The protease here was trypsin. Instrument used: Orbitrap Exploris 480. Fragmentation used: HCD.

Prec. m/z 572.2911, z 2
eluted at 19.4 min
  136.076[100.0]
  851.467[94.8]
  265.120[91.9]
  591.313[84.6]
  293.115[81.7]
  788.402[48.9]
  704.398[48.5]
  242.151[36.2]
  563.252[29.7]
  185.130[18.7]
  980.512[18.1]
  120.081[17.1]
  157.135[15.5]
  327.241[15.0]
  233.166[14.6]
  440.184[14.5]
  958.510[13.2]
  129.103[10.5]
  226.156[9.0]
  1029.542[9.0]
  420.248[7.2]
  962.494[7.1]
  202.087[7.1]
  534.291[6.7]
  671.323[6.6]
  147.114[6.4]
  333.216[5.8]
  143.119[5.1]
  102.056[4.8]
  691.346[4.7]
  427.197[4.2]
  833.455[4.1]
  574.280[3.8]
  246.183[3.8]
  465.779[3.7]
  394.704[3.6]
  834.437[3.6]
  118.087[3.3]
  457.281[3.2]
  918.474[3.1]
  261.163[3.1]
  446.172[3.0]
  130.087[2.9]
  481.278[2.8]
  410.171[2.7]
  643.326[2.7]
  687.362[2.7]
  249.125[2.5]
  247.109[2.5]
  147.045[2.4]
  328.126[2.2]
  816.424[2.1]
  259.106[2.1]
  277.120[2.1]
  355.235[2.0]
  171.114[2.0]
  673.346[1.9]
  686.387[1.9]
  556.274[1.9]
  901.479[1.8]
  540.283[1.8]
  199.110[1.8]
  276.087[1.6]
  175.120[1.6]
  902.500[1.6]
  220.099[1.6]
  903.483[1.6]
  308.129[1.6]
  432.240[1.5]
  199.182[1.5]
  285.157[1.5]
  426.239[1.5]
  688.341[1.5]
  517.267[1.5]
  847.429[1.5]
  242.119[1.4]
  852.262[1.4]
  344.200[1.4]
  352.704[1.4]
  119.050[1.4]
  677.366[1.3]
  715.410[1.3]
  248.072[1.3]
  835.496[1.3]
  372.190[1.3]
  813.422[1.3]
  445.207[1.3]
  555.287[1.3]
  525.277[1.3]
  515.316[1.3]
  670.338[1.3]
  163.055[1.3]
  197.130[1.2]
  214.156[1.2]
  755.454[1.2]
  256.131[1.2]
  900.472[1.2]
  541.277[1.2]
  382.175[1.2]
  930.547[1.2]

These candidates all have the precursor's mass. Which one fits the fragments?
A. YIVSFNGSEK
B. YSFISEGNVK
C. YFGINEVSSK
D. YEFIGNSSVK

YEFIGNSSVK, candidate D. b and y ions matched in the spectrum: 2 for A, 3 for B, 3 for C and 13 for D.

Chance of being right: 99%
Peak assignments: imm E 102.056, imm F 120.081, y1-H2O 129.103, y1-NH3 130.087, imm Y 136.076, int. IG-CO 143.119, y1 147.114, int. IG 171.114, int. FI-CO 233.166, y2 246.183, int. EF-CO 249.125, int. GNS 259.106, int. FI 261.163, a2 265.120, int. EF 277.120, int. IGN 285.157, b2 293.115, y3 333.216, y7(2+) 352.704, int. IGNS 372.190, y4 420.248, y8(2+) 426.239, b3 440.184, y5-NH3 517.267, y5 534.291, y6 591.313, y7-H2O 686.387, y7 704.398, y8-H2O 833.455, y8-NH3 834.437, y8 851.467, y9-H2O 962.494, y9 980.512